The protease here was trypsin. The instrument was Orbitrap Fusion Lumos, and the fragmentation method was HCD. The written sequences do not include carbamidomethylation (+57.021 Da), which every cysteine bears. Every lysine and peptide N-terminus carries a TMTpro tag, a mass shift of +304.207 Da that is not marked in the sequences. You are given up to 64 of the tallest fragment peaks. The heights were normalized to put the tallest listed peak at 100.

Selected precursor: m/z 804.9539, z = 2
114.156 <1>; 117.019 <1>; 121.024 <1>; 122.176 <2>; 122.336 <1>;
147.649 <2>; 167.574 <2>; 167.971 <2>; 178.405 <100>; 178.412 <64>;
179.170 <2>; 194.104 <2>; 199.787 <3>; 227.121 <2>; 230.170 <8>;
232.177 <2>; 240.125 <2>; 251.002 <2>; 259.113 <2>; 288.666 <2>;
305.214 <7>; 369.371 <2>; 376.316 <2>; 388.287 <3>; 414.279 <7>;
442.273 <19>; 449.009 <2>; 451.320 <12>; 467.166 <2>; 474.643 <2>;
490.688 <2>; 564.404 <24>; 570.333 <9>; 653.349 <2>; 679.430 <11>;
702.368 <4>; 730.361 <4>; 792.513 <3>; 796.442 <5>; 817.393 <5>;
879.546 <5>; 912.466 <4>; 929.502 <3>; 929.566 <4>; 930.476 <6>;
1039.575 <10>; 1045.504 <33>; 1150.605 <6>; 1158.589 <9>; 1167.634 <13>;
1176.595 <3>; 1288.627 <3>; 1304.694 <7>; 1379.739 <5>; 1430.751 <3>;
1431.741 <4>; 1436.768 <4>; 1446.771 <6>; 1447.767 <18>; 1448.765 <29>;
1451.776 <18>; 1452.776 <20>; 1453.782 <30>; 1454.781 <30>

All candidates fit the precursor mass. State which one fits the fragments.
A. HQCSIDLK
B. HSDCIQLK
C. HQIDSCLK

Candidate A. Per candidate, the matched b and y ions number 14 for A, 6 for B and 8 for C.

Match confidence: 99%
Peak assignments: y_1 = 451.320 | y_2 = 564.404 | y_3 = 679.430 | y_4 = 792.513 | y_5 = 879.546 | y_6 = 1039.575 | y_7 = 1167.634 | b_1 = 442.273 | b_2 = 570.333 | b_3 = 730.361 | b_4 = 817.393 | b_5 = 930.476 | b_6 = 1045.504 | b_7 = 1158.589 | y_7-NH3 = 1150.605 | b_5-H2O = 912.466 | a_1 = 414.279 | a_3 = 702.368 | prec-NH3^2+ = 796.442 | whole tag = 305.214